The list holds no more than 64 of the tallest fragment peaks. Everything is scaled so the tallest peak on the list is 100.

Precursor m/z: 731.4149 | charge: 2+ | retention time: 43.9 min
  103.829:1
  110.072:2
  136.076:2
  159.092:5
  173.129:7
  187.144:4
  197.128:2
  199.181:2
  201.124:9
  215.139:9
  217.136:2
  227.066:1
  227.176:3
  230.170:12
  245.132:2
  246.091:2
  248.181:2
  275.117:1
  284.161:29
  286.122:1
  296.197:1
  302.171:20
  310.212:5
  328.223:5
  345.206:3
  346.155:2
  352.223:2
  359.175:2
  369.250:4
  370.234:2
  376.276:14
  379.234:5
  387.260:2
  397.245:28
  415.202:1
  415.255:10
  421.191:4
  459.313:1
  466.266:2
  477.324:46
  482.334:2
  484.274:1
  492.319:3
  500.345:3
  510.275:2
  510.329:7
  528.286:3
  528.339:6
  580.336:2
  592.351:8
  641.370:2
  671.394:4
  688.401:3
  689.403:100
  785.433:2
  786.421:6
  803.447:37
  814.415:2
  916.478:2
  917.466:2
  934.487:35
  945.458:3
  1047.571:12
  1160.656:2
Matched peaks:
376.276 → y_1
477.324 → y_2
592.351 → y_3
689.403 → y_4
803.447 → y_5
934.487 → y_6
1047.571 → y_7
1160.656 → y_8
201.124 → b_2
302.171 → b_3
415.255 → b_4
528.339 → b_5
459.313 → y_2-H2O
671.394 → y_4-H2O
785.433 → y_5-H2O
786.421 → y_5-NH3
916.478 → y_6-H2O
917.466 → y_6-NH3
284.161 → b_3-H2O
397.245 → b_4-H2O
510.329 → b_5-H2O
641.370 → b_6-H2O
173.129 → a_2
387.260 → a_4
500.345 → a_5
187.144 → internal-LT-CO
197.128 → internal-LT-H2O
199.181 → internal-LL-CO
215.139 → internal-LT
217.136 → internal-LM-CO
227.176 → internal-LL
245.132 → internal-LM
246.091 → internal-MN
310.212 → internal-LTL-H2O
328.223 → internal-LTL
359.175 → internal-LMN
230.170 → cleaved tag
Best match: SLTLLMNPDTK(+229.16) [confident, 99%]
Error: +2.8 ppm | Share of listed intensity explained: 87% | Backbone bonds with an ion: 9 of 10 | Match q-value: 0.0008 | Organism: Mus musculus | Precursor neutral mass: 1460.815 Da

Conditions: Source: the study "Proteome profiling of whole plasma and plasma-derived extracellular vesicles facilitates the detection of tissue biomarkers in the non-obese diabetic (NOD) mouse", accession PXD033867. Species of origin: Mus musculus. Plasma from pre-diabetic NOD mice (a type 1 diabetes model) was profiled as whole depleted plasma and as plasma-derived extracellular vesicle fractions. The aim was to test whether parallel analysis increases proteome depth and helps find tissue-enriched proteins. Experimental condition: strain: NOD; fraction: HiRIEF fraction 02. Protein cleavage by trypsin. Fragmentation: HCD; instrument: Q Exactive HF.